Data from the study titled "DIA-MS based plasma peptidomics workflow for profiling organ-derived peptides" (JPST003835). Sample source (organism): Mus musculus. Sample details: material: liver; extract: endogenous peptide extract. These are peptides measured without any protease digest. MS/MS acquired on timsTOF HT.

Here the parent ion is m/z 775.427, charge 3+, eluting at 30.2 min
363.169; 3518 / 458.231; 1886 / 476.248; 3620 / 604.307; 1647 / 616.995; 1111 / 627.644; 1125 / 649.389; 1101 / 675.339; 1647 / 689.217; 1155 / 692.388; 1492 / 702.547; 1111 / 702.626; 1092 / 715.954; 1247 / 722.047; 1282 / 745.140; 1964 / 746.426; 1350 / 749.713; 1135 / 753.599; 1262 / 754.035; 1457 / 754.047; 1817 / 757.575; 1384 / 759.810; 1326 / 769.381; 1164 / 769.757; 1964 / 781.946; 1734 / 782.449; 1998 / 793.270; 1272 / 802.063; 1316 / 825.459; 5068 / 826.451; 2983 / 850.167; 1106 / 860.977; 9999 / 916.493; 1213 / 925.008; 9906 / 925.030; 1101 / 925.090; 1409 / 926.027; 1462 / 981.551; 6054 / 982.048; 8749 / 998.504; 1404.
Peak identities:
  746.426 y14++
  781.946 y15++
  825.459 y16++
  860.977 y17++
  925.008 y18++
  981.551 y19++
  363.169 b4
  476.248 b5
  604.307 b6
  675.339 b7
  916.493 y18-NH3++
  769.757 precursor-NH3+++
  782.449 y15++ M+1
  982.048 y19++ M+1
Candidate: SAGFLQASASDVVVVHGRRTPIG
Confidence: 90%
Lower-ranked matches: -
Mods: none
Calculated mass: 2323.2397 Da
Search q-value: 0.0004
From protein: 3-ketoacyl-CoA thiolase B, peroxisomal (Acaa1b, Q8VCH0)
Protein positions: 27-49
Protein's organism: Mus musculus
Measured neutral mass: 2323.259 Da